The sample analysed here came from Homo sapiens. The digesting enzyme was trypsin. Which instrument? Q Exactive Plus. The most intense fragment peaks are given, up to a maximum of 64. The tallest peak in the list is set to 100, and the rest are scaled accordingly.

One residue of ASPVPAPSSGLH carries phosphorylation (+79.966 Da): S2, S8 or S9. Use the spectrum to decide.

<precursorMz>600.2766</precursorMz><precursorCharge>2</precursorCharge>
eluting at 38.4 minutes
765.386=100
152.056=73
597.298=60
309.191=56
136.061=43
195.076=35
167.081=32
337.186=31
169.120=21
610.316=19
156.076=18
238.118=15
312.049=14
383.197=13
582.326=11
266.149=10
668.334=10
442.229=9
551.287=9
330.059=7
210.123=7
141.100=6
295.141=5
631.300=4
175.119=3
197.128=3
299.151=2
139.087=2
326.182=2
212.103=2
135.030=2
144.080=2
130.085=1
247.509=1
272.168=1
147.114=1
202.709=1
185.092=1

y8^2+ at 383.197, y6 at 597.298 and y8 at 765.386 can be explained by S2 but not by S8. Compatible with y8^2+ at 383.197, y6 at 597.298 and y8 at 765.386: S2. Not compatible: S9. S2 is the site: AS(ph)PVPAPSSGLH.

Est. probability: 99%
Annotated peaks:
156.08: y1
167.08: internal PS-H2O
185.09: internal PS
197.13: internal PV
238.12: b3-H3PO4
266.15: internal PAP
299.15: y6^2+
326.18: y3
337.19: b4-H3PO4
383.20: y8^2+
442.23: internal PSSGL
551.29: prec-H3PO4^2+
597.30: y6
668.33: y7
765.39: y8